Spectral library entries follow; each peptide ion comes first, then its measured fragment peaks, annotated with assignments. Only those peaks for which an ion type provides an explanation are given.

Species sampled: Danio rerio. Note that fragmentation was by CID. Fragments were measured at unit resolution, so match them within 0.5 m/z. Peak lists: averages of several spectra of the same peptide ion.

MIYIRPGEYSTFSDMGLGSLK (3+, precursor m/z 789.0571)
404.2 : 0.323 <y4>
574.4 : 0.367 <y6>
705.4 : 0.434 <y7>
720.8 : 0.227 <b12-H2O(2+)>
730.0 : 0.677 <b12(2+)>
773.4 : 0.282 <b13(2+)>
783.4 : 0.689 <prec-H2O(3+)>
820.4 : 0.568 <y8>
821.6 : 0.253 <y8+i>
831.0 : 0.261 <b14(2+)>
831.4 : 0.476 <b7>
896.4 : 0.312 <b15(2+)>
923.4 : 0.551 <y17(2+)>
972.6 : 0.340 <b17-H2O(2+)>
981.4 : 0.321 <b17(2+)>
1010.4 : 1.000 <b18(2+)>
1054.6 : 0.738 <y10>
1055.4 : 0.322 <y10+i>
1061.2 : 0.695 <y19(2+)>
1110.0 : 0.322 <b20(2+)>
1123.6 : 0.232 <b9>
Reliability: 99%

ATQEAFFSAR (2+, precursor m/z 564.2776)
246.0 : 0.240 <y2>
333.2 : 0.484 <y3>
412.2 : 0.118 <b4-H2O>
430.2 : 0.180 <b4>
478.4 : 0.345 <y8(2+)>
480.4 : 0.739 <y4>
481.4 : 0.185 <y4+i>
501.2 : 0.282 <b5>
555.4 : 0.958 <prec-H2O(2+)>
627.4 : 1.000 <y5>
628.4 : 0.329 <y5+i>
648.4 : 0.506 <b6>
698.4 : 0.572 <y6>
699.4 : 0.292 <y6+i>
777.4 : 0.164 <b7-H2O>
795.4 : 0.237 <b7>
796.6 : 0.137 <b7+i>
827.4 : 0.441 <y7>
828.4 : 0.251 <y7+i>
882.6 : 0.122 <b8>
955.6 : 0.186 <y8>
956.6 : 0.112 <y8+i>
Reliability: 99%